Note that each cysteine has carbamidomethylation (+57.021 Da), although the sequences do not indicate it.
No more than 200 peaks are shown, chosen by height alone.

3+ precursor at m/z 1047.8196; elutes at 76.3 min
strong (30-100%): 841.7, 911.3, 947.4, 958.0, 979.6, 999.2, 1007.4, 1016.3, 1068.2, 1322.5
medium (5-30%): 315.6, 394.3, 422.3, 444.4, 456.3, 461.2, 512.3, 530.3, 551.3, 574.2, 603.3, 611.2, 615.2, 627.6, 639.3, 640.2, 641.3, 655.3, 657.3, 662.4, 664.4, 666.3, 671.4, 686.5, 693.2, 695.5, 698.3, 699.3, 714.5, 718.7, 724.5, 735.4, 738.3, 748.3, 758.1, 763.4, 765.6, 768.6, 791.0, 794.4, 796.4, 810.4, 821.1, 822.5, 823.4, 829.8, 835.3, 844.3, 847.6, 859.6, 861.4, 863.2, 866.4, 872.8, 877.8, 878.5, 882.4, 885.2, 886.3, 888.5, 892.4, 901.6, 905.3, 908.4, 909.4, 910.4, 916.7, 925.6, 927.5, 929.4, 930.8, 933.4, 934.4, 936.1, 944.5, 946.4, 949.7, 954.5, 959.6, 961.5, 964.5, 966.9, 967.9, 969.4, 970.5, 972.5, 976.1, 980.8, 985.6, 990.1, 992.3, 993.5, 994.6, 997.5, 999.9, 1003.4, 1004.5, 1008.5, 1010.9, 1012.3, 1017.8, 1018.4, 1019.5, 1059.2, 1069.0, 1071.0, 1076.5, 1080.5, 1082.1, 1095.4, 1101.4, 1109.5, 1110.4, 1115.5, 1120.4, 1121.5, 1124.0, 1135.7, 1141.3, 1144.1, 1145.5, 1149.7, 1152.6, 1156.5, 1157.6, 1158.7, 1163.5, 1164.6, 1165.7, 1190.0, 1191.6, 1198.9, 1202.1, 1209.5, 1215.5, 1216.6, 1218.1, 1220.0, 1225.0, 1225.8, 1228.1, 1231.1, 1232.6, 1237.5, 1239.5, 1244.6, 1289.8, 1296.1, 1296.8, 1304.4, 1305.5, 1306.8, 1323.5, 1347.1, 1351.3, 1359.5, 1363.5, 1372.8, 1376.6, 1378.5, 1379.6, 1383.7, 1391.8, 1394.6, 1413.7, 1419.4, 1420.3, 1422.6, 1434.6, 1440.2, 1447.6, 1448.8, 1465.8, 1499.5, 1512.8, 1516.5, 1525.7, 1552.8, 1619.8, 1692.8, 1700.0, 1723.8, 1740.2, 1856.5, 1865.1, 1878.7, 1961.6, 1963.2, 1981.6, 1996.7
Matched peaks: 551.3 is y5, 763.4 is y7, 878.5 is y8, 979.6 is y9, 1163.5 is y11, 1378.5 is y13, 1465.8 is y14, 966.9 is y18^2, 1068.2 is y20^2, 1225.0 is y23^2, 1306.8 is y24^2, 693.2 is b6, 821.1 is b7, 1007.4 is b9, 1209.5 is b11, 1322.5 is b12, 1419.4 is b13, 882.4 is b16^2, 990.1 is b18^2, 1082.1 is b20^2, 1190.0 is b22^2, 1239.5 is b23^2, 1296.1 is b24^2, 958.0 is y18-18^2, 1304.4 is b12-18, 1447.6 is b27^2 or y14-18, 1008.5 is b9+i, 1164.6 is y11+i, 1323.5 is b12+i, 1420.3 is b13+i
Peptide: DVGEEYQSVSDLPQESSQLATDVLDMGTK, fairly confident
Formula: C131H209N33O54S | Calculated monoisotopic mass: 3140.4343 Da | Precursor mass error: +0.8 ppm | Intensity explained: 23% | Cleavages seen: 15 of 28 | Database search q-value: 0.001 | Organism: Trypanosoma cruzi

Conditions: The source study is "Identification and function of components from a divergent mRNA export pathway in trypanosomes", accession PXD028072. Species of origin: Trypanosoma cruzi Dm28c. Experimental condition: strain: Dm28c; genotype: wild type. The digesting enzyme was trypsin. The instrument in this experiment was LTQ Orbitrap XL ETD. The fragment scans are low resolution (about ±0.5 m/z).